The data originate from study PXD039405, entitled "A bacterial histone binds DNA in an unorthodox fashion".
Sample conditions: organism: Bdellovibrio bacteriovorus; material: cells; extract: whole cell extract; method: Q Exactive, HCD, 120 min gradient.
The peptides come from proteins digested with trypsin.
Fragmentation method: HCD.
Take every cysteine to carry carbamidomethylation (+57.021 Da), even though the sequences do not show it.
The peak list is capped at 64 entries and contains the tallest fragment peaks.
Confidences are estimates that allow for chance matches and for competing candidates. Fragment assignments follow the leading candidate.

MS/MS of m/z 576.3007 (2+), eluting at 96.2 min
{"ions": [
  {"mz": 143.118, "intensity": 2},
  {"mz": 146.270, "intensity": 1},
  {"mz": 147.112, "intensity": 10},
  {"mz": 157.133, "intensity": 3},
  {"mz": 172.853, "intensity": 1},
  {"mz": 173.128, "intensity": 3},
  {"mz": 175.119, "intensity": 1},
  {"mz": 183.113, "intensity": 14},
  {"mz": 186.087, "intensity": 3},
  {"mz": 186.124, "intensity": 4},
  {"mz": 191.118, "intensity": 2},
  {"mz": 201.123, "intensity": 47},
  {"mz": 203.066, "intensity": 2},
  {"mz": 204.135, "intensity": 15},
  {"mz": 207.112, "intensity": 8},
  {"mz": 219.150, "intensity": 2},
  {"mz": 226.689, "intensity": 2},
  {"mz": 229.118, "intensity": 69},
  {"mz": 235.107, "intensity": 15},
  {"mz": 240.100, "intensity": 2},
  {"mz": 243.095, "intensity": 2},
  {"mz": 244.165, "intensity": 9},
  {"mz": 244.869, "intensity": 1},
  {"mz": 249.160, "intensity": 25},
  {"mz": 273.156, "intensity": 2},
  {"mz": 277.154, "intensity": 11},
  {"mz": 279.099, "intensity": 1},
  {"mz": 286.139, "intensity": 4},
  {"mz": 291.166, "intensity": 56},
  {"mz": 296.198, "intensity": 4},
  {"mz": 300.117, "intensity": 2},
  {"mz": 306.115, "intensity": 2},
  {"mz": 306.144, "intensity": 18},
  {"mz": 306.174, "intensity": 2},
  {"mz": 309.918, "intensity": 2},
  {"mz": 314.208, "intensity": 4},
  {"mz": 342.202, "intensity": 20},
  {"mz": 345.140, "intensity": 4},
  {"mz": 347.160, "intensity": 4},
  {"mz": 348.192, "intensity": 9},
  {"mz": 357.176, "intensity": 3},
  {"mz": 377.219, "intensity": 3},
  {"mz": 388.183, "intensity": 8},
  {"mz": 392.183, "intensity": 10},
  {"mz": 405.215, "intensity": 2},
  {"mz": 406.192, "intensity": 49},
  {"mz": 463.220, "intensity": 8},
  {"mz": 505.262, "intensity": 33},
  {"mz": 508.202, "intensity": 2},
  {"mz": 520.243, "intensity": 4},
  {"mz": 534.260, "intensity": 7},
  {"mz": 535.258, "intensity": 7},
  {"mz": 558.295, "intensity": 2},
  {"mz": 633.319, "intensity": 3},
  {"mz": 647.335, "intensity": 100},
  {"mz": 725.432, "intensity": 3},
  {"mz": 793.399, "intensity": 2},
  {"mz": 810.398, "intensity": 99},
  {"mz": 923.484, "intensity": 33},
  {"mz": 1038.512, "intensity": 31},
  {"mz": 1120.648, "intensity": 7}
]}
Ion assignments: 147.112 y1 +K; 204.135 y2 +G; 291.166 y3 +S; 406.192 y4 +D; 810.398 y8; 923.484 y9 +I; 1038.512 y10 +D; 229.118 b2 +ID; 342.202 b3 +I; 505.262 b4 +Y; 647.335 b6 +AA; 186.124 y2-H2O; 273.156 y3-H2O; 388.183 y4-H2O; 558.295 b5-H2O; 201.123 a2; 314.208 a3; 203.066 DS internal; 207.112 YA-CO internal; 235.107 YA internal; 249.160 IY-CO internal; 277.154 IY internal; 286.139 AVD internal; 306.144 YAA internal; 348.192 IYA internal; 357.176 AAVD internal; 392.183 DIY internal; 405.215 YAAV internal; 463.220 DIYA internal
Candidates, best first:
#1 IDIYAAVDSGK 0.99
Modifications: none
Chemical formula: C51H82N12O18
Theoretical neutral mass: 1150.5870 Da
Mass error: -0.1 ppm
Share of listed intensity explained: 86%
Measured neutral mass: 1150.587 Da